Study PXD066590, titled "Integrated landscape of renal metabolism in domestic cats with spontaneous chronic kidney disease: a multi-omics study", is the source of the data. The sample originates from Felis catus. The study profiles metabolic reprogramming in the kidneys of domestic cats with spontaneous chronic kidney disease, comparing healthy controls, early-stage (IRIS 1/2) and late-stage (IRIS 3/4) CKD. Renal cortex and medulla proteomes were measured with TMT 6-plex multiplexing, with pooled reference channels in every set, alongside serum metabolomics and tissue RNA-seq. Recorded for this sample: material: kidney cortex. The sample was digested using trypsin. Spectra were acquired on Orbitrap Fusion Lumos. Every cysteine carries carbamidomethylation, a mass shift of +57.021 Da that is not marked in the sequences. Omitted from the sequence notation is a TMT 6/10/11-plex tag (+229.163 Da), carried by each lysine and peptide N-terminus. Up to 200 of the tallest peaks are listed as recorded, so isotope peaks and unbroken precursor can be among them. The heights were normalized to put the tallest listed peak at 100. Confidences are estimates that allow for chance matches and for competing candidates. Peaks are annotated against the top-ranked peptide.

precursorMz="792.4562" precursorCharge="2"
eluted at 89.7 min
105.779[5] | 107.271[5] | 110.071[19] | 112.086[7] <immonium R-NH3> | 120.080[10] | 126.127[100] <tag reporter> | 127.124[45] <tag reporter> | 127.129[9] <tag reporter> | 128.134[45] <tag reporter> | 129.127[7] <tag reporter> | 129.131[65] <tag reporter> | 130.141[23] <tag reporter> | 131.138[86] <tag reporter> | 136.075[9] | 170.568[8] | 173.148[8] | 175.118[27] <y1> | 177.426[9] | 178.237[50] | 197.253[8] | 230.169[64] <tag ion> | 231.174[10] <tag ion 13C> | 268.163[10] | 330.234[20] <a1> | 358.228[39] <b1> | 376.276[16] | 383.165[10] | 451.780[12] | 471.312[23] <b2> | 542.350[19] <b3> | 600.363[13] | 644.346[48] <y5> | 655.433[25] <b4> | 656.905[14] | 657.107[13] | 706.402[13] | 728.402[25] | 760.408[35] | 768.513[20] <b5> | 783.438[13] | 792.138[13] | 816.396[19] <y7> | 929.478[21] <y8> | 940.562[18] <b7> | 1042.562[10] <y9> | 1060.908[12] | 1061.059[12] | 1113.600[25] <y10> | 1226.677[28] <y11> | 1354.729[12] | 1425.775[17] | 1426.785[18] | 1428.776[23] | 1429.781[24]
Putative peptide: QLAIIGDNINQR (very strong, 99%)
Mods: only the fixed ones
Calculated mass: 1582.8994 Da
Precursor mass error: -1.0 ppm
Intensity explained: 65%
Backbone bonds with an ion: 7 of 11
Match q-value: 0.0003
Precursor neutral mass: 1582.898 Da